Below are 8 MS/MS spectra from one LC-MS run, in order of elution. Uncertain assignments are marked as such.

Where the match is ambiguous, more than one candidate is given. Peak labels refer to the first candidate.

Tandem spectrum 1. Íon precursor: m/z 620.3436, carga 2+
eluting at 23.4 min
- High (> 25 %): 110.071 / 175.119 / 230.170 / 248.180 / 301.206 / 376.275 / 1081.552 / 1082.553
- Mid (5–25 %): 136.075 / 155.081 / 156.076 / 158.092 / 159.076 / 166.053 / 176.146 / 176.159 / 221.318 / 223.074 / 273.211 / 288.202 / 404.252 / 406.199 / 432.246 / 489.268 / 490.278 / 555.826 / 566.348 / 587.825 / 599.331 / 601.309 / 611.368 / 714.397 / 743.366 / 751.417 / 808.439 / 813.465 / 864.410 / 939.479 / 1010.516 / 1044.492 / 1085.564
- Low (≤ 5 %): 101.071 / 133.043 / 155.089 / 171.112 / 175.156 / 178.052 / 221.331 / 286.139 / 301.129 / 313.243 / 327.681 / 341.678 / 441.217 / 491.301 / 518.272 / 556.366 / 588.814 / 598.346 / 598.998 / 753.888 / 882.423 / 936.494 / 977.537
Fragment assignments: y1 +K[TMT6plex] 376.275 | y2 +D 491.301 | y4 +PY 751.417 | y5 +G 808.439 | y6 +M 939.479 | b1 +[TMT6plex]-A 301.206 | b2 +M 432.246 | b3 +G 489.268 | b6 +PYD 864.410 | a1 273.211 | a2 404.252 | Imm-Y 136.075 | intact tag 230.170
Best hit: [TMT6plex]-AMGPYDK[TMT6plex]
Probability: 95%

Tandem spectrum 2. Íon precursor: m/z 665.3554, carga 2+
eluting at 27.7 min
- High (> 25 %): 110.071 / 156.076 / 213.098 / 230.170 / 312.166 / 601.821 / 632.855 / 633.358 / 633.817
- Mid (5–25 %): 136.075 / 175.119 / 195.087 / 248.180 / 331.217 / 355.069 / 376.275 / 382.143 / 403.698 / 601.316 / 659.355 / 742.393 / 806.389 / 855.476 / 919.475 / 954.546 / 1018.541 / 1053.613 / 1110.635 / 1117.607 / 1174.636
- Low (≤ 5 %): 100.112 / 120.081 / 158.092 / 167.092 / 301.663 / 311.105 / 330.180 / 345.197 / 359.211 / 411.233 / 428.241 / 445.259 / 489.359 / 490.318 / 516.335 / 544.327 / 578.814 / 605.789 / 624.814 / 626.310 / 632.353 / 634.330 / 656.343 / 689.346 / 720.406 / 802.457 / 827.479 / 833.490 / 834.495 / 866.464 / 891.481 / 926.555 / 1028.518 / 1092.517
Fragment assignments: y1 +H 156.076 | y2 +G 213.098 | y3 +V 312.166 | y4 +V 411.233 | b1 +[TMT6plex]-T 331.217 | b2 +N 445.259 | b3 +V 544.327 | b4 +D 659.355 | b5 +M[Oxidation] 806.389 | b6 +I 919.475 | b7 +V 1018.541 | b8 +V 1117.607 | b9 +G 1174.636 | y2-H2O 195.087 | b5-CH4SO 742.393 | b6-CH4SO 855.476 | b7-CH4SO 954.546 | b8-CH4SO 1053.613 | b9-CH4SO 1110.635 | a3 516.335 | a6 891.481 | parent-CH4SO^2 633.358 | parent-H2O^2 656.343 | Imm-H 110.071 | intact tag 230.170
Best hit: [TMT6plex]-TNVDM[Oxidation]IVVGH
Probability: 99%

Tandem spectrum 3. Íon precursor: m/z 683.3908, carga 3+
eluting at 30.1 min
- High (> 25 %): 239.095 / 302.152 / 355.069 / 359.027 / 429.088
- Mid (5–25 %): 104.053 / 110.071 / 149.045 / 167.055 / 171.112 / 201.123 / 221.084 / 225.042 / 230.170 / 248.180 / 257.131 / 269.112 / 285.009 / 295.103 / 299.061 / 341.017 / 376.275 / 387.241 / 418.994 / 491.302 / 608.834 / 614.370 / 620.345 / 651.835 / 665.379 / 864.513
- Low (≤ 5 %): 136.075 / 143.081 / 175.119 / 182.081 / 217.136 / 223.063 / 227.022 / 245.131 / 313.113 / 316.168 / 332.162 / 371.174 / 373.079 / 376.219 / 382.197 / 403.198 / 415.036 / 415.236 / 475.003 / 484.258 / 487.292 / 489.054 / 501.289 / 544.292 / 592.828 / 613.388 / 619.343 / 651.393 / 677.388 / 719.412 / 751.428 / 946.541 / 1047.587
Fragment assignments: y1 +K[TMT6plex] 376.275 | y2 +N[Deamidated] 491.302 | y3 +E 620.345 | y4 +V 719.412 | y6 +NL 946.541 | y7 +T 1047.587 | y8^2 +H 592.828 | b4 614.370 | b5 +H 751.428 | b5^2 376.219 | b6 +L 864.513 | b7^2 +H 501.289 | b9^2 +TN 608.834 | b10^2 +L 665.379 | parent-H2O^3 677.388 | Imm-H 110.071 | intact tag 230.170
Best hit: [TMT6plex]-VLGDHLHTNLVEN[Deamidated]K[TMT6plex]
Probability: 90%

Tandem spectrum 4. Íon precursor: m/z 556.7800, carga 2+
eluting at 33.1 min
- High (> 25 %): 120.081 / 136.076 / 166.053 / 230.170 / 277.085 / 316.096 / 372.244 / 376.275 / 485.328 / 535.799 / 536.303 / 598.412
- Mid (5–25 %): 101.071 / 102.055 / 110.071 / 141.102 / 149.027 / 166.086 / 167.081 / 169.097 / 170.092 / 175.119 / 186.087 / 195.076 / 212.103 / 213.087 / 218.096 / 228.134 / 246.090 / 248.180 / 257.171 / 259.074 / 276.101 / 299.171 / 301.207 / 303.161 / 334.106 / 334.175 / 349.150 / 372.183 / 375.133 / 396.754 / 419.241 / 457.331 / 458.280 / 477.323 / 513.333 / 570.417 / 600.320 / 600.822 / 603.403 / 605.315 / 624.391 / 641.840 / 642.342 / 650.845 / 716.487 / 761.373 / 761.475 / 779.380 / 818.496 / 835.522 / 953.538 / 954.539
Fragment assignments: y1 +F 166.086 | y3 +PA 334.175 | b2 +[TMT6plex]-DI 458.280 | b3 +M[Oxidation] 605.315 | b5 +SS 779.380 | b5-H2O 761.373 | Imm-F 120.081 | intact tag 230.170
Best hit: [TMT6plex]-DIM[Oxidation]SSPAF
Probability: 35%

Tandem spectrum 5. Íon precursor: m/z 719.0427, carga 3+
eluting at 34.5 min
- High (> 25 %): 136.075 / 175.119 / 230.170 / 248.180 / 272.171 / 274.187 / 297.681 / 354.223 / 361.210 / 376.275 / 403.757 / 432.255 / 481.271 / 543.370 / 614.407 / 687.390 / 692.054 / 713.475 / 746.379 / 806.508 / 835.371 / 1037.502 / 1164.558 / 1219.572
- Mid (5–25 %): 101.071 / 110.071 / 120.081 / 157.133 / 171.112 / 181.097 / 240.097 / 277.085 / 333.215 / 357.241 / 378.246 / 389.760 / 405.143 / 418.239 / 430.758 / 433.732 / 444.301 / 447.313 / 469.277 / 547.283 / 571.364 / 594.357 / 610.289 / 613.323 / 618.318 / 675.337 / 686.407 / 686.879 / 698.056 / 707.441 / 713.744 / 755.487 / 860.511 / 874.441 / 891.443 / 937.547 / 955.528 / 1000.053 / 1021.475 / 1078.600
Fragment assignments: y1 +R 175.119 | y4 +GSI 432.255 | y5 +D 547.283 | y6 +A 618.318 | y7 +Q 746.379 | y8 +Q 874.441 | y9 +Y 1037.502 | b2 +[TMT6plex]-TL 444.301 | b3 +V 543.370 | b4 +A 614.407 | b5 +V 713.475 | b6 +M[Oxidation] 860.511 | int(M[Oxidation]EQ) 405.143 | Imm-Q 101.071 | Imm-Y 136.075 | intact tag 230.170
Best hit: [TMT6plex]-TLVAVM[Oxidation]EQYQQADGSIR picked at isotope +1
Probability: 99%

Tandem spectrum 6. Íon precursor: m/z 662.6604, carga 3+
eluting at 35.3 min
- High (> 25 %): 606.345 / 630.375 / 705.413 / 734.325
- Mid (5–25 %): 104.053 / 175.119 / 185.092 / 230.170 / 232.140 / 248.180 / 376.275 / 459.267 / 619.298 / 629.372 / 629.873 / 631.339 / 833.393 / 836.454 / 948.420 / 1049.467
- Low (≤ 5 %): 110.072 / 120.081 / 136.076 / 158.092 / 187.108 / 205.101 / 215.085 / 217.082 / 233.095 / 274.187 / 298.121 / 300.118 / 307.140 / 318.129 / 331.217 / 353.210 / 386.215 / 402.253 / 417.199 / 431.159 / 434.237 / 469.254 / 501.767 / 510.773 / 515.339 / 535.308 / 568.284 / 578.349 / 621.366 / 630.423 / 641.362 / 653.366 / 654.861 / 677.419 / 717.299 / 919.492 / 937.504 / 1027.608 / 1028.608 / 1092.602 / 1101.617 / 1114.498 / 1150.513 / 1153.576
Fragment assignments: y1 +R 175.119 | y2 +V 274.187 | y4 +GQ 459.267 | y5 +C[Carbamidomethyl] 619.298 | y6 +N[Deamidated] 734.325 | y7 +V 833.393 | y7^2 417.199 | y8 +D 948.420 | y9 +T 1049.467 | y10 +T 1150.513 | b1 +[TMT6plex]-T 331.217 | b3 +FG 535.308 | b4 +A 606.345 | b5 +V 705.413 | b6 +M 836.454 | b7 +T 937.504 | b9 +TD 1153.576 | y1-NH3 158.092 | y6-NH3 717.299 | b7-H2O 919.492 | a4 578.349 | a5 677.419 | int(MT-CO) 205.101 | int(MT-H2O) 215.085 | int(TD) 217.082 | int(MT) 233.095 | int(TTD-H2O) 300.118 | int(TTD) 318.129 | Imm-M 104.053 | Imm-F 120.081 | intact tag 230.170
Best hit: [TMT6plex]-TFGAVMTTDVN[Deamidated]C[Carbamidomethyl]GQVR
Probability: 99%

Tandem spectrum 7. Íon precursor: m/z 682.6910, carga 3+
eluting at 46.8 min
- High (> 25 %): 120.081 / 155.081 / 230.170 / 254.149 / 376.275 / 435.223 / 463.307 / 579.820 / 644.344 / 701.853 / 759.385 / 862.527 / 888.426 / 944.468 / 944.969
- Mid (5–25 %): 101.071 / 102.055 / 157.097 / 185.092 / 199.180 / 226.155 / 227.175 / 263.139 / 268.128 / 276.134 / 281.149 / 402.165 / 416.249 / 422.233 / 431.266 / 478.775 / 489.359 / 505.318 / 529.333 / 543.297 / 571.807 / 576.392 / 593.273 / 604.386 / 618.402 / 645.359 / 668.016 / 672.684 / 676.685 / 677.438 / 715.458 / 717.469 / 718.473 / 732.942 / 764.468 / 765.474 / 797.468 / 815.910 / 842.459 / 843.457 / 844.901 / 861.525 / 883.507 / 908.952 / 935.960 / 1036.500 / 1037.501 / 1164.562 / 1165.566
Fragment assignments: -
Best hit: unidentified

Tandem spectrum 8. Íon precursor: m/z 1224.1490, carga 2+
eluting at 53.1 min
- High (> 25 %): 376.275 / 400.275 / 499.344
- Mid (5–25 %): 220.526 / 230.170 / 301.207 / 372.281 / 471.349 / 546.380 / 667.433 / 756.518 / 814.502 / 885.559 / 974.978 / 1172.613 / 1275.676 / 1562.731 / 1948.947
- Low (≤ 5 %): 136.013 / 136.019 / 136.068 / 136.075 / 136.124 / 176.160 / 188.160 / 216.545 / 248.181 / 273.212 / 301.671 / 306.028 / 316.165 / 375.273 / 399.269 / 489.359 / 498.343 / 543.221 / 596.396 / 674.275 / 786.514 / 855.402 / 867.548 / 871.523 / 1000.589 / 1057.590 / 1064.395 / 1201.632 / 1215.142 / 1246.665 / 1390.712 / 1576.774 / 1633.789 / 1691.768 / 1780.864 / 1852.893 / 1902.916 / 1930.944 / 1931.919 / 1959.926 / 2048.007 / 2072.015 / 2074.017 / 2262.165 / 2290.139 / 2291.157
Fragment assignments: y1 +K[TMT6plex] 376.275 | y2 +L 489.359 | y3 +G 546.380 | y5 +PL 756.518 | y6 +E 885.559 | y7 +D 1000.589 | y9 +GW[Dioxidation] 1275.676 | y10 +D 1390.712 | y12 +GE 1576.774 | y13 +G 1633.789 | y14 +F 1780.864 | y16 +PA 1948.947 | y16^2 974.978 | y17 +V 2048.007 | b1 +[TMT6plex]-A 301.207 | b2 +V 400.275 | b3 +V 499.344 | b4 +P 596.396 | b5 +A 667.433 | b6 +F 814.502 | b7 +G 871.523 | b9 +GE 1057.590 | b10 +D 1172.613 | b13 +GW[Dioxidation]D 1562.731 | b14 +E 1691.768 | b18 2072.015 | y6-H2O 867.548 | y8-NH3 1201.632 | y16-H2O 1930.944 | y16-NH3 1931.919 | a1 273.212 | a2 372.281 | a3 471.349 | parent-H2O^2 1215.142 | int(PAF) 316.165 | intact tag 230.170
Best hit: [TMT6plex]-AVVPAFGGEDGW[Dioxidation]DEPLGLK[TMT6plex]
Probability: 90%

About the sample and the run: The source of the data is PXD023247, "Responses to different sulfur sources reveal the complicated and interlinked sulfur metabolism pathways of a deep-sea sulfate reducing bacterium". The sample was sourced from Oceanidesulfovibrio marinus. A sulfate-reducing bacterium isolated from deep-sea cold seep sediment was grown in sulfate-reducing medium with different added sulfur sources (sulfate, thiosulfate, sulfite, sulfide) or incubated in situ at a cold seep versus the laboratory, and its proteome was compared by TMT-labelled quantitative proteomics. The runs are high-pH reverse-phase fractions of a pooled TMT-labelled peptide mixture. Sample details: run type: fraction series; strain: CS1; material: cells. Enzyme: trypsin. Instrument: Q Exactive Plus (fragmentation by HCD).